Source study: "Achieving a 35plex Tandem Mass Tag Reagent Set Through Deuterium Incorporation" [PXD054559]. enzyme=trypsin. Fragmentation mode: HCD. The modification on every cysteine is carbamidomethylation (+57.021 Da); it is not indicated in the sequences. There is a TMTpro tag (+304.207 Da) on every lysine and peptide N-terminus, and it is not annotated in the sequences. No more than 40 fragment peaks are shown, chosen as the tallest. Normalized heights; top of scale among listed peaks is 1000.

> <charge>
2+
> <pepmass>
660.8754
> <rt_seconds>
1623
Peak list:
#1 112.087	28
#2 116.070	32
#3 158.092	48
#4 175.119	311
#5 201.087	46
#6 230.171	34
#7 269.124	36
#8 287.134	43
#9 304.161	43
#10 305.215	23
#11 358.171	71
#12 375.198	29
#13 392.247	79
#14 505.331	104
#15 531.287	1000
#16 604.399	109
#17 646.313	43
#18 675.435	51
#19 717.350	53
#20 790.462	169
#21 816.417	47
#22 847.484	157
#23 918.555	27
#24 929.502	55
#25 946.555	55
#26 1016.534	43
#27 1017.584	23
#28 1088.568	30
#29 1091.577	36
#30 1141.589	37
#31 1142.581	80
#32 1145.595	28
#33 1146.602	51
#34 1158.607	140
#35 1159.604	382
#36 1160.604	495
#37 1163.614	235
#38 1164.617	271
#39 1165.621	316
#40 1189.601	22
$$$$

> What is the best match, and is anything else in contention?
SLVADGVAER, probability 0.99

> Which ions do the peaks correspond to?
R-NH3 immonium at 112.087 | y1-NH3+ at 158.092 | y1+ at 175.119 | internal-AE at 201.087 | y2-NH3+ at 287.134 | y2+ at 304.161 | whole tag at 305.215 | y3-NH3+ at 358.171 | y3+ at 375.198 | b1+ at 392.247 | b2+ at 505.331 | y5+ at 531.287 | b3+ at 604.399 | y6+ at 646.313 | b4+ at 675.435 | y7+ at 717.350 | b5+ at 790.462 | y8+ at 816.417 | b6+ at 847.484 | a7+ at 918.555 | y9+ at 929.502 | b7+ at 946.555 | b8+ at 1017.584

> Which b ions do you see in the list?
b1, b2, b3, b4, b5, b6, b7 and b8.

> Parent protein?
InaD-like protein (PATJ, Q8NI35), residues 718 to 727.

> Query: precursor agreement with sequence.
m/z (calc) = 660.8758; error = -0.5 ppm.